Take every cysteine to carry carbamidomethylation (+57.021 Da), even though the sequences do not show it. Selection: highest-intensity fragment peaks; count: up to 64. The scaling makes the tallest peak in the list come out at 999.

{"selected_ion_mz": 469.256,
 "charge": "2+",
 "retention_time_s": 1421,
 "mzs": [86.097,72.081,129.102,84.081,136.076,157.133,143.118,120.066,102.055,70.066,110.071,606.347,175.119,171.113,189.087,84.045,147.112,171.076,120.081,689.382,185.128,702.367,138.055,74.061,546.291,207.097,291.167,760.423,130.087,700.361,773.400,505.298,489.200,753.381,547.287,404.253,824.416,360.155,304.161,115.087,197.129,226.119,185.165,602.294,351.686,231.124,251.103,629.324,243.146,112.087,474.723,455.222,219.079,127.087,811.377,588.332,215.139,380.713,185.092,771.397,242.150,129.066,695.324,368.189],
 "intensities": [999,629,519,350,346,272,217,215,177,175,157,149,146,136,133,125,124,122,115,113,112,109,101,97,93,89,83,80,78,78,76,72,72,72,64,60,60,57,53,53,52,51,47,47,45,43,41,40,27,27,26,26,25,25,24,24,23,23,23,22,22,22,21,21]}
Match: LAM[Oxidation]TTLGSK [confident]
Mods: oxidation on M3
Intensity explained: 44%
Backbone bonds with an ion: 7 of 8
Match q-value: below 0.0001
Precursor neutral mass: 936.497 Da
Order taken from the database: G7-S8
Ions assigned: [(86.097, "immonium L/I"), (129.102, "y1-H2O"), (84.081, "immonium K-NH3"), (157.133, "a2"), (606.347, "y6"), (147.112, "y1"), (689.382, "y7-CH4SO"), (185.128, "b2"), (74.061, "immonium T"), (291.167, "y3"), (760.423, "y8-CH4SO"), (130.087, "y1-NH3"), (505.298, "y5"), (753.381, "y7"), (404.253, "y4"), (824.416, "y8"), (588.332, "y6-H2O"), (368.189, "y7-H2O++")]

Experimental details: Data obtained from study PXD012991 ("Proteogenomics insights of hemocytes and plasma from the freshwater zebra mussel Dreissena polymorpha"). The sample is from Dreissena polymorpha. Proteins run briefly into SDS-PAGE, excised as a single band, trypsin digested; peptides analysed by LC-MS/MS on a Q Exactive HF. Digestion protease: trypsin.